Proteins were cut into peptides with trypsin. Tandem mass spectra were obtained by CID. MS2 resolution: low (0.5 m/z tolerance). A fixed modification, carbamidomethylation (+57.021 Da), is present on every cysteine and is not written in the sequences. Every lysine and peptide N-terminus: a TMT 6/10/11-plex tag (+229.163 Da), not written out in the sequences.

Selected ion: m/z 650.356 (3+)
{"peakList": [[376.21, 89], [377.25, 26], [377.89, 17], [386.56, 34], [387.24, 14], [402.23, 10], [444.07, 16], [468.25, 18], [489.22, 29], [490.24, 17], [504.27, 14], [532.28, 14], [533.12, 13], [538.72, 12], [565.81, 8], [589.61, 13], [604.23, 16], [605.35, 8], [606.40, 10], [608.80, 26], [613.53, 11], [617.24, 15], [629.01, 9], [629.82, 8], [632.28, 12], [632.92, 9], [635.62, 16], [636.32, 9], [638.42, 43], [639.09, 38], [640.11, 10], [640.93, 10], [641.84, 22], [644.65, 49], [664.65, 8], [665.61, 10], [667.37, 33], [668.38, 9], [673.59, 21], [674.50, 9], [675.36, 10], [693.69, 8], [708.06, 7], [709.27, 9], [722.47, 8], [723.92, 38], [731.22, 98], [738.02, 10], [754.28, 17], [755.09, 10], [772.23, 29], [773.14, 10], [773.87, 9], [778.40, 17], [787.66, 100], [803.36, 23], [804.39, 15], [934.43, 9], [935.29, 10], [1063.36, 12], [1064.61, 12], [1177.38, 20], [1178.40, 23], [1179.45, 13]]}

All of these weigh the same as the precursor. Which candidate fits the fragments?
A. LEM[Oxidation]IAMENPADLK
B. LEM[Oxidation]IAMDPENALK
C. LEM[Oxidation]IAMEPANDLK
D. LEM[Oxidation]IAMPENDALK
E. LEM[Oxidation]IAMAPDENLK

A (LEM[Oxidation]IAMENPADLK).

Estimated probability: 95%
What each peak is: {"y1": 376.21, "y2": 489.22, "y3": 604.23, "y4": 675.36, "y5": 772.23, "y5(2+)": 386.56, "b5": 803.36, "b6": 934.43, "b7": 1063.36, "b7(2+)": 532.28, "b8": 1177.38, "b11(2+)": 731.22, "b12(2+)": 787.66, "b12-18(2+)": 778.40, "y1 M+1": 377.25, "y3 M+1": 605.35, "y5 M+1": 773.14, "b5 M+1": 804.39}